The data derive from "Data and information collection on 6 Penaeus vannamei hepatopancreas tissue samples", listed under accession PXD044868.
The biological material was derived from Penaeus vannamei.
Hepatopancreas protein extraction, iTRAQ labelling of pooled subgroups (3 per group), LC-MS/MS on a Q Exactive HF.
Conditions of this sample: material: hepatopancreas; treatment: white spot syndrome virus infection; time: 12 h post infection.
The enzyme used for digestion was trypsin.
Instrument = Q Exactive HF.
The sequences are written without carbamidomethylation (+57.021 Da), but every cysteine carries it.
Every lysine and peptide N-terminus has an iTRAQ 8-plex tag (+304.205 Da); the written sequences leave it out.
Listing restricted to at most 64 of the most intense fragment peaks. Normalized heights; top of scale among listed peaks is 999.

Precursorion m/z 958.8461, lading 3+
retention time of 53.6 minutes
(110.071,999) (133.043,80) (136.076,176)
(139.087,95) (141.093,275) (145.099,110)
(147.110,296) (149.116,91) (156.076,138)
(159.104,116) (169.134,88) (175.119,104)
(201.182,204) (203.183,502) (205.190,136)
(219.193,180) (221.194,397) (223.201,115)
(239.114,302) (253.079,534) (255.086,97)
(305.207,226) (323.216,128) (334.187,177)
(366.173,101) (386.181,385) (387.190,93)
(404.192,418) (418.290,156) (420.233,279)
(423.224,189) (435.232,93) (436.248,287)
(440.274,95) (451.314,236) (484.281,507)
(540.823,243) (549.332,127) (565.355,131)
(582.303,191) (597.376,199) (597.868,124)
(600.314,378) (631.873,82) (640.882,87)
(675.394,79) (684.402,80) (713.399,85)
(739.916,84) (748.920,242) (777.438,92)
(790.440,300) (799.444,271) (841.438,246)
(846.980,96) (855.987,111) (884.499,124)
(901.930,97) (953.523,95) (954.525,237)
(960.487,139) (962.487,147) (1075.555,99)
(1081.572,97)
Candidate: DKDLLSSETIGSCFLPVHTF
Confidence: confident, 99%
Next best: nothing close
Error: +2.4 ppm | Share of listed intensity explained: 47% | Backbone bonds with an ion: 13 of 19 | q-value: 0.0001 | Protein match: phospholipase D (C7M84_008512, A0A3R7PIK3) | Position in protein: 85-104 | Cleavage: one end was not made by the enzyme
Assigned peaks: 110.071 imm(H), 133.043 imm(C(cam)), 239.114 internal HT, 334.187 internal PVH, 386.181 y3-H2O, 404.192 y3, 420.233 b1, 435.232 internal PVHT, 484.281 b3 2+, 540.823 b4 2+, 582.303 y5-H2O, 597.376 b5 2+, 600.314 y5, 631.873 b6-H2O 2+, 640.882 b6 2+, 675.394 b7-H2O 2+, 684.402 b7 2+, 713.399 y6, 739.916 b8-H2O 2+, 748.920 b8 2+, 790.440 b9-H2O 2+, 799.444 b9 2+, 846.980 b10-H2O 2+, 855.987 b10 2+, 884.499 b11 2+, 1081.572 b14 2+